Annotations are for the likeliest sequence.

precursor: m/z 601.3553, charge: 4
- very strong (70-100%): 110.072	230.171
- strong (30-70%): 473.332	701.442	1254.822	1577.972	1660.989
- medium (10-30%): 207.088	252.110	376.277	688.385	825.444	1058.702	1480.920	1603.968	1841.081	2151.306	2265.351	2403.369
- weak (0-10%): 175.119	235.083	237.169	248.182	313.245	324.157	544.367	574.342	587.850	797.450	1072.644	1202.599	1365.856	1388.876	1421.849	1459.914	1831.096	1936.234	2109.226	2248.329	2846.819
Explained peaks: 376.28 = y1 +K(tmt); 701.44 = y4 +PEV; 1058.70 = y5 +K(tmt); 1254.82 = y7 +PV; 1480.92 = y9 +PE; 1577.97 = y10 +P; 2151.31 = y13 +SEK(tmt); 2265.35 = y14 +N; 252.11 = b2 +HN; 825.44 = b5 +SEK(tmt); 1365.86 = y8-H2O; 2248.33 = y14-NH3; 235.08 = b2-NH3; 797.45 = a5; 324.16 = int PPE; 574.34 = int SEK(tmt); 688.39 = int NSEK(tmt); 110.07 = H immonium; 230.17 = intact tag
Top candidate: HNSEK(tmt)PPEPVK(tmt)PEVK(tmt)
Reliability: 0.99
Modified residues: a TMT 6/10/11-plex tag on K5, a TMT 6/10/11-plex tag on K11 and a TMT 6/10/11-plex tag on K15 | Molecular formula: C100[13C]12H183N24[15N]3O30 | Calculated monoisotopic mass: 2401.3938 Da | Bonds covered: 8 of 14 | Protein match: Cysteine and histidine-rich domain-containing protein 1 (CHORDC1, Q9UHD1) | Position in protein: 64-78 | Protein's organism: Homo sapiens | Observed mass: 2401.392 Da

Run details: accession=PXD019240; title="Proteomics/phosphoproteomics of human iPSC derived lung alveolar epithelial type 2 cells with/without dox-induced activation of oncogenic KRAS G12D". The sample was obtained from Homo sapiens. Peptides were produced with trypsin as the protease. The mass spectrometer was Q Exactive HF-X. Charge deconvolution was applied to those fragments whose charge was readable.